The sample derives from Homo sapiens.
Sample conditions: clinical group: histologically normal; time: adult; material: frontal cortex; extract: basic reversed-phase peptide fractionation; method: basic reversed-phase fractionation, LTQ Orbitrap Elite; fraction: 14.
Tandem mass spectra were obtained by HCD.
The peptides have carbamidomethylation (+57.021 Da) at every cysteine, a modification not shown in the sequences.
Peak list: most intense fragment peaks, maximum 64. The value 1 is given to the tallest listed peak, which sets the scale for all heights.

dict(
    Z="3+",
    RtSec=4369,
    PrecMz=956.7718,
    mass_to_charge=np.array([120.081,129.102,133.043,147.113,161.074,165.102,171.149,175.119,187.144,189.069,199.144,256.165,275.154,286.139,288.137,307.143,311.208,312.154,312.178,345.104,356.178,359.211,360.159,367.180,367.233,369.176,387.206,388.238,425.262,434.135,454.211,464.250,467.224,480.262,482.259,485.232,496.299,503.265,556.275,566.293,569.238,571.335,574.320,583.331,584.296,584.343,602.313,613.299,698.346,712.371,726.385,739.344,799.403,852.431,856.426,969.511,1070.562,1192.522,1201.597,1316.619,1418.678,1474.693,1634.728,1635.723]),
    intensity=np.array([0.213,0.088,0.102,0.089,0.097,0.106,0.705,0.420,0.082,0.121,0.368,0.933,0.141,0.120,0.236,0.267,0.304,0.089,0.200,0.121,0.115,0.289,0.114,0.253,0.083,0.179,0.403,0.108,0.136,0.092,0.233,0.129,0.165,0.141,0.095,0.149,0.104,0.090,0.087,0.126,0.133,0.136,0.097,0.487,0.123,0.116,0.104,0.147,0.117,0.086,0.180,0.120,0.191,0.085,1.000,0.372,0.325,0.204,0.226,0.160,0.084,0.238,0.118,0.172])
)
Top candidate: VVGMVGSIDNDFCGTDMTIGTDSALHR
Certainty: 99%
Modifications: only the fixed ones | Elemental formula: C118H190N34O43S3 | Monoisotopic mass: 2867.2888 Da | Precursor error: +1.7 ppm | Backbone bonds with an ion: 16 of 26 | Organism: Homo sapiens | Order not shown by the fragments: V5-F12, G14-T15, T21-D22
Identified fragments: 175.119 [y1], 312.178 [y2], 425.262 [y3], 496.299 [y4], 583.331 [y5], 799.403 [y7], 856.426 [y8], 969.511 [y9], 1070.562 [y10], 1201.597 [y11], 1316.619 [y12], 1474.693 [y14], 1634.728 [y15], 199.144 [b2], 256.165 [b3], 387.206 [b4], 171.149 [a2], 359.211 [a4], 161.074 [int GM-CO], 189.069 [int GM], 288.137 [int VGM], 345.104 [int DND], 434.135 [int CGTD], 120.081 [F immonium], 133.043 [C(cam) immonium], 1635.723 [y15 13C]